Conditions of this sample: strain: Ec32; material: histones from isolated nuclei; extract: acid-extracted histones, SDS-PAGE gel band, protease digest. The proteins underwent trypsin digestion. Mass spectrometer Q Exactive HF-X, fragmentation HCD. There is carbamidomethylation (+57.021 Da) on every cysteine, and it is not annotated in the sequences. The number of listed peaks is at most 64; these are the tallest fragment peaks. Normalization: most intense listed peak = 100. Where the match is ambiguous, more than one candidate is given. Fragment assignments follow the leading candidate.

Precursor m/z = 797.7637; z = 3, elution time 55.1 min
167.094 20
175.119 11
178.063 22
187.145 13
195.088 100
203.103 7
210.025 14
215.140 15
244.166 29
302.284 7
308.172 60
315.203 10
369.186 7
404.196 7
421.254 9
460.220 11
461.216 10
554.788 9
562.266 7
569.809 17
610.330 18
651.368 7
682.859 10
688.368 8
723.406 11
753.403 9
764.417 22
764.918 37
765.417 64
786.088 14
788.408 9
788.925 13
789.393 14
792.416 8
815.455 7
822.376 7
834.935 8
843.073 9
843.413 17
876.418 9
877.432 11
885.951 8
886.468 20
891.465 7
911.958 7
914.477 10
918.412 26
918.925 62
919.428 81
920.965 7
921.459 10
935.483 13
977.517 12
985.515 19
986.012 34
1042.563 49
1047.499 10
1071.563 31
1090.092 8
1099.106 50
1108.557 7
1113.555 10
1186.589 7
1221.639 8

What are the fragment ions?
ion	m/z
a2	167.09
int(LT-CO)	187.15
b2	195.09
int(LT)	215.14
y2	244.17
b3	308.17
y3	315.20
b4	421.25
b10(2+)	554.79
y6	610.33
y7	723.41
b14(2+)	753.40
b15(2+)	834.94
y16-NH3(2+)	877.43
y16(2+)	885.95
y8	886.47
b16(2+)	891.47
y17(2+)	935.48
y18-NH3(2+)	977.52
y18(2+)	986.01
y19(2+)	1042.56
y10	1071.56
y20-H2O(2+)	1090.09
y20(2+)	1099.11
b10	1108.56
b11	1221.64

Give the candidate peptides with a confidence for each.
GHLLTVTRDDLVGQYIGHTAPK
P(correct): 0.99
Other possibilities: -

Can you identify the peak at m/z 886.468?
The identity of the m/z 886.468 peak is y8: the last 8 residues (YIGHTAPK), charge 1+.